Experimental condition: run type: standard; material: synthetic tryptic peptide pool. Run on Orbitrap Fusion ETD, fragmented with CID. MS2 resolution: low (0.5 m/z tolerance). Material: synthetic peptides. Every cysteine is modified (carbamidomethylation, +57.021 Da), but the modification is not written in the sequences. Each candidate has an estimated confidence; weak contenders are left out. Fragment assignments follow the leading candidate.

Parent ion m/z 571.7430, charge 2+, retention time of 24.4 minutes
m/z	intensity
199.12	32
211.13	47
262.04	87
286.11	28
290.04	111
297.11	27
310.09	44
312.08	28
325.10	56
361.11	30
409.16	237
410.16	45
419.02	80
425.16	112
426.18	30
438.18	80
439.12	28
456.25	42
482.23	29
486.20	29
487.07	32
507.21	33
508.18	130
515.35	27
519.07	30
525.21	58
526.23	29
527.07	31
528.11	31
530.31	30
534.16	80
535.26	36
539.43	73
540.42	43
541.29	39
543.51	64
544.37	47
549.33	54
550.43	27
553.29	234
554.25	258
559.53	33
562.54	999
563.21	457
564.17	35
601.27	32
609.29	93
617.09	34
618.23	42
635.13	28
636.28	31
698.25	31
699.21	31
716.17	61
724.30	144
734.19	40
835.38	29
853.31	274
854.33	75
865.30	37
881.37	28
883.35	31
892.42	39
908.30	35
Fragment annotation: y2+ (262.04); y3+ (409.16); y4+ (508.18); y5+ (609.29); y6+ (724.30); b3+ (419.02); b4+ (534.16); b5+ (635.13); b6+ (734.19); b7+ (881.37); b5-H2O+ (617.09); b6-H2O+ (716.17); a7+ (853.31); precursor-H2O++ (562.54); y3+ isotope (410.16); b4+ isotope (535.26)
Putative peptide: EECDTVFSR
Conf.: fair, 80%
Alternative assignments: ECEDTVFSR [speculative, 15%]
The order of two neighbouring residues is in doubt.
Precursor neutral mass: 1141.471 Da